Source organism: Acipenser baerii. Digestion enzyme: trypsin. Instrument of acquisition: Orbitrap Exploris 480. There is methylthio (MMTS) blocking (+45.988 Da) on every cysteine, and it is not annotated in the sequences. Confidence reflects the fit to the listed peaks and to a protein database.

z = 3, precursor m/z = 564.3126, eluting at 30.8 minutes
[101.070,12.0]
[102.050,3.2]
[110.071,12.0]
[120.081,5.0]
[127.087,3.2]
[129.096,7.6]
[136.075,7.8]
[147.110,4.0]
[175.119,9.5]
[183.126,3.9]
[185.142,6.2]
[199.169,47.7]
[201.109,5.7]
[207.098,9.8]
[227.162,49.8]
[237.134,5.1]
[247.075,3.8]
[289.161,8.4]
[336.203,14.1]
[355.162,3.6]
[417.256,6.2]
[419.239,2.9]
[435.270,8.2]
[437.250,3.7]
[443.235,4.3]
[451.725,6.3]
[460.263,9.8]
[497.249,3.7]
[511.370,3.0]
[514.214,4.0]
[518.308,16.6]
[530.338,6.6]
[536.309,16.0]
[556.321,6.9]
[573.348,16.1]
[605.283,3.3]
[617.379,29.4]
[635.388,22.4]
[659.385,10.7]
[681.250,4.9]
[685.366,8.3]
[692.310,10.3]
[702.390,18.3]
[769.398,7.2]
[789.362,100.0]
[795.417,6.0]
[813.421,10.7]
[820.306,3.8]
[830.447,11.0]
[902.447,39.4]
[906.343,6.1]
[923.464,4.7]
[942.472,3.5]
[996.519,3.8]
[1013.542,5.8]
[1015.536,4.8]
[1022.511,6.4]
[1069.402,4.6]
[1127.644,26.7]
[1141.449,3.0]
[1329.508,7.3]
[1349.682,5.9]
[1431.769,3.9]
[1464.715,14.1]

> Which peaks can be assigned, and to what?
175.119 y_1
289.161 y_2
460.263 y_3
573.348 y_4
702.390 y_5
830.447 y_6
336.203 b_3
435.270 b_4
635.388 b_6
443.235 y_3-NH3
556.321 y_4-NH3
685.366 y_5-NH3
813.421 y_6-NH3
942.472 y_7-NH3
417.256 b_4-H2O
518.308 b_5-H2O
617.379 b_6-H2O
355.162 PEQ internal
437.250 VHVT internal
101.070 imm(Q)
110.071 imm(H)

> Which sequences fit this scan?
VVHVTVPEQELK[Carbamyl]NR 90%

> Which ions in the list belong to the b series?
b3, b4 and b6.